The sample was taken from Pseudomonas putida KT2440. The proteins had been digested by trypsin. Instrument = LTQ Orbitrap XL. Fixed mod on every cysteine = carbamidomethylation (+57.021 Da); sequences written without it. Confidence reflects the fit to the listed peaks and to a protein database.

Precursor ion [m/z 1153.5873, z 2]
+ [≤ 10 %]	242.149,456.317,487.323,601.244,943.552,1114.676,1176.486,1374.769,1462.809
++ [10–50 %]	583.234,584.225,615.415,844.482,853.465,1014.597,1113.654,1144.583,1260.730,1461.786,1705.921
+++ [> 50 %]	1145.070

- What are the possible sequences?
  * QLEDDPFSNFVAVNDKGAIVK: 0.99

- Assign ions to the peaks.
  - 1145.070: precursor-NH3 2+
- 1705.921: y16
- 1014.597: y10
- 583.234: b5-H2O
- 853.465: y16 2+
- 1144.583: precursor-H2O 2+
- 844.482: y8
- 615.415: y6
- 1113.654: y11
- 1461.786: y14
- 584.225: b5-NH3
- 1260.730: y12
- 601.244: b5
- 487.323: y5
- 1176.486: b10-NH3
- 1374.769: y13
- 943.552: y9
- 242.149: b2